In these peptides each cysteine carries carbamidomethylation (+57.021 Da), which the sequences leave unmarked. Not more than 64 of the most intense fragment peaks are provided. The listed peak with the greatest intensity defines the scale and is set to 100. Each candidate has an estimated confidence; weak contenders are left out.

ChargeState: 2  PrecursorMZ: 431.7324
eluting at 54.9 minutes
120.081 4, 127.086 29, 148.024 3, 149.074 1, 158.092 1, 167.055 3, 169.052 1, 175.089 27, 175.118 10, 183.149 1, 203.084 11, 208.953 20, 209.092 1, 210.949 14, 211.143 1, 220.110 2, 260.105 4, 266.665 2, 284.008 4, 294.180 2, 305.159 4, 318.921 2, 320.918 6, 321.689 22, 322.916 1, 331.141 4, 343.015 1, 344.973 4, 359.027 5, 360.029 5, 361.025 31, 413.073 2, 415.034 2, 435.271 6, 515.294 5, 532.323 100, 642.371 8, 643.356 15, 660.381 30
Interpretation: AMQPLFR
Est. probability: 95%
Other possibilities: n/a
PTMs: none
Elemental formula: C39H63N11O9S
From protein: Thioredoxin domain-containing protein 3 (NME8, Q8N427)
Location: 44-50
Protein's organism: Homo sapiens
Neutral mass: 861.450 Da
Peak labels:
* 120.08 = imm F
* 158.09 = y1-NH3
* 175.09 = a2
* 175.12 = y1
* 183.15 = internal PL-CO
* 203.08 = b2
* 211.14 = internal PL
* 260.11 = internal MQ
* 266.67 = y4^2
* 305.16 = y2-NH3
* 331.14 = b3
* 435.27 = y3
* 515.29 = y4-NH3
* 532.32 = y4
* 643.36 = y5-NH3
* 660.38 = y5

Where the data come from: This one is from Homo sapiens. Cleaved with trypsin. Fragmented using HCD.